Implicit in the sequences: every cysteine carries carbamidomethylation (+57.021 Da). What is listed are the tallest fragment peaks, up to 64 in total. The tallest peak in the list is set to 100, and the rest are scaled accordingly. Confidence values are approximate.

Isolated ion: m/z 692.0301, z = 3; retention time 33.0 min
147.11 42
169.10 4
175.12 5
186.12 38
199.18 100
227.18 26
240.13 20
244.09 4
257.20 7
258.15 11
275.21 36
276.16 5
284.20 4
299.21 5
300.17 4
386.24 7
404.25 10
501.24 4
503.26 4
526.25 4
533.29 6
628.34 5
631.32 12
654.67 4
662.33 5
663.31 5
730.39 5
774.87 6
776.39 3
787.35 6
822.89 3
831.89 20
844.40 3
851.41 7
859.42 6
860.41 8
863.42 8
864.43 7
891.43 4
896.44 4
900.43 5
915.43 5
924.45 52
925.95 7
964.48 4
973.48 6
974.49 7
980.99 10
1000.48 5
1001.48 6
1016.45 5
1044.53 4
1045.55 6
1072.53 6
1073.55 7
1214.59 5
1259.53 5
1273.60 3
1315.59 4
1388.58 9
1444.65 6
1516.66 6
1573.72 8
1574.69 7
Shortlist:
1. ILGKNEETLREEEEEKK (very high, 99%)
Mods: none; Theoretical neutral mass: 2073.0590 Da; Precursor error: +4.6 ppm; Matched intensity: 63%; Species: Homo sapiens; Measured neutral mass: 2073.068 Da; Stretches of unproven order: E6-E12
Ions assigned: {"147.11": "y1 +K", "275.21": "y2 +K", "404.25": "y3 +E", "533.29": "y4 +E", "662.33": "y5 +E", "774.87": "y12(2+)", "831.89": "y13(2+) +N", "924.45": "y15(2+) +GK", "980.99": "y16(2+) +L", "227.18": "b2 +IL", "284.20": "b3 +G", "900.43": "b15(2+)", "964.48": "b16(2+) +K", "257.20": "y2-H2O", "386.24": "y3-H2O", "258.15": "y4-H2O(2+)", "822.89": "y13-H2O(2+)", "891.43": "b15-H2O(2+)", "199.18": "a2", "186.12": "internal GK", "244.09": "internal NE", "299.21": "internal LGK", "300.17": "internal GKN"}

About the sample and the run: The analysed material came from Homo sapiens. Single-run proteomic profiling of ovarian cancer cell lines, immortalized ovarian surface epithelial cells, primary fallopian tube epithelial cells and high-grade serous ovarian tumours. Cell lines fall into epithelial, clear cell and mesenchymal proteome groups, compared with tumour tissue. Digest: trypsin. Acquired with HCD fragmentation.